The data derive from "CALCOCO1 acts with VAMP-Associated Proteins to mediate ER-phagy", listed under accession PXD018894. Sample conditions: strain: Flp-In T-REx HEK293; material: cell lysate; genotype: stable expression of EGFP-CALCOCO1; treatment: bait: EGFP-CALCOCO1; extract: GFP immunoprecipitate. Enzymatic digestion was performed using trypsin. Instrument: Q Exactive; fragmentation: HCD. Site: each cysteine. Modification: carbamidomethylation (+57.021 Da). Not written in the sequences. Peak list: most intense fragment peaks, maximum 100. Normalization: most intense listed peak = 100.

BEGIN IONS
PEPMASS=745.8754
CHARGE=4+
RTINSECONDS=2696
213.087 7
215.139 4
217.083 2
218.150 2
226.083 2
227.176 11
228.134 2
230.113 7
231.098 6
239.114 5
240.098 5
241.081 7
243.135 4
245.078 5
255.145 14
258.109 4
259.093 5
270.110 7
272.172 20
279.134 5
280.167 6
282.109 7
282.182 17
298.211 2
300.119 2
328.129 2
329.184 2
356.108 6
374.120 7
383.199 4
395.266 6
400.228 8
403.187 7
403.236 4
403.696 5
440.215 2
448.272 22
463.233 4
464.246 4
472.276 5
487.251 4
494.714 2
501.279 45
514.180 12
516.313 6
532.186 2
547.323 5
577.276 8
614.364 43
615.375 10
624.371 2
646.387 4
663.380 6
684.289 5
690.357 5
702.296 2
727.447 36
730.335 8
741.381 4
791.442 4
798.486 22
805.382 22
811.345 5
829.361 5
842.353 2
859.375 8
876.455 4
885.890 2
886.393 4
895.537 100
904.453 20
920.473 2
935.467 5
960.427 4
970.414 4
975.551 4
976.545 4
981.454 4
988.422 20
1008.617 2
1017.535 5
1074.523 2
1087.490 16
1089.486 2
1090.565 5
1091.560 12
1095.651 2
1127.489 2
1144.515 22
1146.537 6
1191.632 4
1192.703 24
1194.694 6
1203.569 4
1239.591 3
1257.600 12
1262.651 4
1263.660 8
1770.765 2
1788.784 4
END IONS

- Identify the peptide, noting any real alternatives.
  KTQEQDEEVGLGTEEDPSLPALLTQPR
Certainty: very strong
Also possible: none

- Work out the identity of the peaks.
  272.172 y2
400.228 y3
501.279 y4
614.364 y5
727.447 y6
798.486 y7
895.537 y8
448.272 y8(2+)
1008.617 y9
1095.651 y10
1192.703 y11
487.251 b4
730.335 b6
859.375 b7
988.422 b8
494.714 b8(2+)
1087.490 b9
1144.515 b10
1257.600 b11
1788.784 b16
255.145 y2-NH3
383.199 y3-NH3
842.353 b7-NH3
970.414 b8-H2O
1127.489 b10-NH3
1239.591 b11-H2O
1770.765 b16-H2O
885.890 b16-H2O(2+)
960.427 a8
741.381 precursor-H2O(4+)
213.087 internal DP
215.139 internal LT
217.083 internal DE-CO
227.176 internal LL
228.134 internal GLG
230.113 internal TQ
231.098 internal TE
240.098 internal QE-H2O
241.081 internal EE-H2O
245.078 internal DE
258.109 internal QE
259.093 internal EE
282.109 internal DPS-H2O
282.182 internal LPA
298.211 internal ALL
300.119 internal DPS
329.184 internal GLGT
356.108 internal DEE-H2O
374.120 internal DEE
395.266 internal LPAL
624.371 internal PALLTQ
886.393 b16-H2O(2+) 13C

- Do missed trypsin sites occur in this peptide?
  Count: 1. Location: after K1.

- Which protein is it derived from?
  DNA-directed RNA polymerase I subunit RPA1 (POLR1A, O95602), residues 1458 to 1484.

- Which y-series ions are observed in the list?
  y2, y3, y4, y5, y6, y7, y8, y9, y10 and y11.

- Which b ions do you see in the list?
  b4, b6, b7, b8, b9, b10, b11 and b16.